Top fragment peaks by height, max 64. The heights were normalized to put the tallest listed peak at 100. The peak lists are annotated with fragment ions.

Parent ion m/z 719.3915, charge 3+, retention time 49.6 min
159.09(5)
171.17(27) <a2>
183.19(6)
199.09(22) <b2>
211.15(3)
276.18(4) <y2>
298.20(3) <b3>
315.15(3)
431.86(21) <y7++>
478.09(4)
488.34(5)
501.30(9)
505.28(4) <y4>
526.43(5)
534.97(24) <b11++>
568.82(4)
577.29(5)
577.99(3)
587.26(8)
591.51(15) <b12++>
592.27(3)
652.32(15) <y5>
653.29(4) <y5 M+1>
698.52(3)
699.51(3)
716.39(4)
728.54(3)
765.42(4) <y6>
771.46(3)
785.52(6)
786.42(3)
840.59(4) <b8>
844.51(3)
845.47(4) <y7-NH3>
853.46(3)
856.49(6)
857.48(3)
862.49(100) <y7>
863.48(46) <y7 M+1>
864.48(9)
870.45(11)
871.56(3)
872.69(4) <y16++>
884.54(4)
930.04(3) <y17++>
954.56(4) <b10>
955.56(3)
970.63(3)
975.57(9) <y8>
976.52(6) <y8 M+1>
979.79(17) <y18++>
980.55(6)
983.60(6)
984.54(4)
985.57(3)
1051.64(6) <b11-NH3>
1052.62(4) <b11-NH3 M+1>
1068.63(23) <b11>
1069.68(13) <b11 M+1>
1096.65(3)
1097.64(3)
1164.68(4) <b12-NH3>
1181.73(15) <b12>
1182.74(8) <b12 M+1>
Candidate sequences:
- VVVDGKEIGGNIIPIFNDEK (prob. 99%)
Monoisotopic mass: 2155.1525 Da
Cleavages seen: 12 of 19
Protein: Glycosyltransferase 36 (Ccel_2109, B8I421)
Residues: 783-802
Species: Ruminiclostridium cellulolyticum
Measured neutral mass: 2155.153 Da
Order not shown by the fragments: G5-I8, N17-D18, E19-K20

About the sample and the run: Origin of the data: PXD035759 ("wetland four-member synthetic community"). Conditions of this sample: organism: Ruminiclostridium cellulolyticum + Desulfovibrio vulgaris + Methanospirillum hungatei + Methanosaeta concilii; strain: H10 + Hildenborough + JF-1 + GP6; material: cells (quad-culture cell pellet); medium: modified VM medium with 10 g/L cellulose. The digest was prepared with trypsin. Fragmentation: HCD; instrument: LTQ Orbitrap Elite. Fragment m/z values are accurate only to about 0.5.